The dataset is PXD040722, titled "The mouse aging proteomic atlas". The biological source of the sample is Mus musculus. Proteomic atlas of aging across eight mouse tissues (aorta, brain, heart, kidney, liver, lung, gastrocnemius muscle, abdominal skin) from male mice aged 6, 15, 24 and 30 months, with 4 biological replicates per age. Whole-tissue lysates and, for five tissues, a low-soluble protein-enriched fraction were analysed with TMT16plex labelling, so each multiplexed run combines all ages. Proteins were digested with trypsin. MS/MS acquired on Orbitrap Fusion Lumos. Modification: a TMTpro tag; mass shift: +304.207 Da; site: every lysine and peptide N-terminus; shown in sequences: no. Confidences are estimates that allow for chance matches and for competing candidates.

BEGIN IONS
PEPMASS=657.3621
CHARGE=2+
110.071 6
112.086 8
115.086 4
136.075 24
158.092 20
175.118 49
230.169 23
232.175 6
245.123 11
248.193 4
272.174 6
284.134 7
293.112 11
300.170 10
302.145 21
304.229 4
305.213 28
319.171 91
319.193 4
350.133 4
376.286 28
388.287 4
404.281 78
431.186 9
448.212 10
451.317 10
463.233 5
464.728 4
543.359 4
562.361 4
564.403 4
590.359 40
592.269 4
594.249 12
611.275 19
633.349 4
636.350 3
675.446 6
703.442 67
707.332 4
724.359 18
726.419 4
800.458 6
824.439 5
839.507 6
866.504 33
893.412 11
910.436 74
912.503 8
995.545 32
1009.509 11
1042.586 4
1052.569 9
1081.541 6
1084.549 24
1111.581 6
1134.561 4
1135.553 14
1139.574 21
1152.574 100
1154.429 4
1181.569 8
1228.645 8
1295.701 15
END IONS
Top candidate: VWLYEGSR
Match confidence: 99%
Mods: only the fixed ones; Elemental formula: C55[13C]7H93N13[15N]2O16; Theoretical neutral mass: 1312.7100 Da; Matched intensity: 68%; Source protein: Carnitine O-palmitoyltransferase 1, muscle isoform (Cpt1b, Q924X2); Residues: 346-353; Taxon: Mus musculus
Matched peaks: 112.086 -> immonium R-NH3; 136.075 -> immonium Y; 158.092 -> y1-NH3; 175.118 -> y1; 245.123 -> y2-NH3; 272.174 -> int(WL-CO); 293.112 -> int(YE); 300.170 -> int(WL); 302.145 -> y3-NH3; 305.213 -> intact tag; 319.171 -> y3; 350.133 -> int(YEG); 376.286 -> a1; 404.281 -> b1; 431.186 -> y4-NH3; 448.212 -> y4; 463.233 -> int(WLY); 562.361 -> a2; 590.359 -> b2; 594.249 -> y5-NH3; 611.275 -> y5; 675.446 -> a3; 703.442 -> b3; 707.332 -> y6-NH3; 724.359 -> y6; 866.504 -> b4; 893.412 -> y7-NH3; 910.436 -> y7; 995.545 -> b5; 1052.569 -> b6